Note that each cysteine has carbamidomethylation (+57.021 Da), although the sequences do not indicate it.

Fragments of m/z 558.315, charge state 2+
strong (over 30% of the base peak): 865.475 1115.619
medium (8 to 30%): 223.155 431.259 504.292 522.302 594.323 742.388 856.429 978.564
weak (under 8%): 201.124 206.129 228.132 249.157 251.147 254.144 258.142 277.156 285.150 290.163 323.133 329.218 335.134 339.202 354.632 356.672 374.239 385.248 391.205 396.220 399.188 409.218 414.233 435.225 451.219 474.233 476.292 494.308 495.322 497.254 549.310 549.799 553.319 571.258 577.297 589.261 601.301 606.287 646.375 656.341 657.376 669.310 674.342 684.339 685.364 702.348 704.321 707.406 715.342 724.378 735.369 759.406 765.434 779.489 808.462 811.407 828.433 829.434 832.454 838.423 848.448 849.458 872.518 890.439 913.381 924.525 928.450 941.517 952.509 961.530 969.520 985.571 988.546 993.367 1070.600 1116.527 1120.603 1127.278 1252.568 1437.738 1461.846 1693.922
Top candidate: HIGTIYGNLK
Probability correct: 99%
Modifications: none
Monoisotopic mass: 1114.6135 Da
Intensity explained: 76%
Bond coverage: 9 of 9
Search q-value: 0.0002
Protein: Alanine--tRNA ligase, cytoplasmic (Aars1, Q8BGQ7)
Protein positions: 575-584
Neutral mass: 1114.615 Da
Specificity: one end was not made by the enzyme
Residues the ladder does not order: none
Identified fragments:
374.239,y3
431.259,y4
594.323,y5
707.406,y6
808.462,y7
865.475,y8
978.564,y9
251.147,b2
409.218,b4
522.302,b5
685.364,b6
742.388,b7
856.429,b8
969.520,b9
414.233,y4-17
577.297,y5-17
396.220,y7-17^2
848.448,y8-17
961.530,y9-17
290.163,b3-18
391.205,b4-18
504.292,b5-18
724.378,b7-18
838.423,b8-18
223.155,a2
494.308,a5
828.433,a8
941.517,a9
549.310,p-18^2
549.799,p-17^2
1115.619,p
228.132,internal NL
249.157,internal IY-28
277.156,internal IY
335.134,internal YGN
435.225,internal GTIY
849.458,y8-17 M+1

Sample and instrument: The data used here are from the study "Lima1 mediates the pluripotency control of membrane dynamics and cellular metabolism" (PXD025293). Source species: Mus musculus. Experimental condition: treatment: proximity-dependent biotinylation of Lima1 interactors; extract: anti-biotin antibody enrichment of biotinylated peptides. Protease used: trypsin. The peptides were measured on timsTOF Pro. The peak lists were processed by MaxQuant, which moves fragments of known charge to their 1+ m/z.